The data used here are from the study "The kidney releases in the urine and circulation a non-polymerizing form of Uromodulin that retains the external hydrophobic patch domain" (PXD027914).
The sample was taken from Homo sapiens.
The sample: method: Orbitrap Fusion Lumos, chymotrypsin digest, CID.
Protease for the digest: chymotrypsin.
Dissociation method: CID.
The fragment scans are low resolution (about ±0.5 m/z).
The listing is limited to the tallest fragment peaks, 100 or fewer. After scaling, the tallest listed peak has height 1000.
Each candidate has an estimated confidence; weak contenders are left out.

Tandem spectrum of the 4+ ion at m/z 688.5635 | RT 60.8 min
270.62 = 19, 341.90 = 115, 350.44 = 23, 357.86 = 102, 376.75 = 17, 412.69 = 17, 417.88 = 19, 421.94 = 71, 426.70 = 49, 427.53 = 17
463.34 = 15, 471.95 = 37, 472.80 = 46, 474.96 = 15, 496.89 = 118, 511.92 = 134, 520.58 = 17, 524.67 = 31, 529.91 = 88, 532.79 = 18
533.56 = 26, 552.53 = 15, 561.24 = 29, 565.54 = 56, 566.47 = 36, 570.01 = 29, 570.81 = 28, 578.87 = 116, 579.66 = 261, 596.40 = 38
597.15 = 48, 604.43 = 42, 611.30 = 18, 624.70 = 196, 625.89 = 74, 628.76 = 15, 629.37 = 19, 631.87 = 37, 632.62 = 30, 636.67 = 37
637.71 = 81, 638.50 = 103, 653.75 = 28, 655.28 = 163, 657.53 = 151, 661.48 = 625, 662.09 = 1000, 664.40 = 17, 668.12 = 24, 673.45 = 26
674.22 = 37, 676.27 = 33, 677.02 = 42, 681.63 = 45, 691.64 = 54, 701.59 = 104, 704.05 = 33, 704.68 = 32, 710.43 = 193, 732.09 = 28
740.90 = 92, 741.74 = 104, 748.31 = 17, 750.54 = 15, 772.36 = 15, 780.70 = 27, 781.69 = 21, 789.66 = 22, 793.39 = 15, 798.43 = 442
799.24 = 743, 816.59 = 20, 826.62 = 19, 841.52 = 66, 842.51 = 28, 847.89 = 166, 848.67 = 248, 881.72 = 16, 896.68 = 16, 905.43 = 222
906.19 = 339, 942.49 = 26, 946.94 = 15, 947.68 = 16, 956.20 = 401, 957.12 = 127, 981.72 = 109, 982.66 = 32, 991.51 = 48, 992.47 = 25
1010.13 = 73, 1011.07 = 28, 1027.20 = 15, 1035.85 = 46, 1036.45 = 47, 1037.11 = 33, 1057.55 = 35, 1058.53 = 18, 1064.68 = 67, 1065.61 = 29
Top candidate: RLSPGLGC(+57.02)TDVDEC(+57.02)AEPGLSHC(+57.02)HAL
Probability: 99%
Calculated monoisotopic mass: 2750.2211 Da
Precursor error: +1.4 ppm
Share of listed intensity explained: 29%
Bond coverage: 8 of 24
Taxon: Homo sapiens
Neutral mass: 2750.225 Da
Labelled peaks: 578.87 (b11++); 637.71 (y17+++); 676.27 (y12++); 740.90 (y13++); 798.43 (y14++); 799.24 (y22+++); 841.52 (b8); 842.51 (b8 M+1); 847.89 (y15++); 905.43 (y16++); 942.49 (b9); 956.20 (y17++); 991.51 (y9); 992.47 (y9 M+1); 1057.55 (b10); 1058.53 (b10 M+1)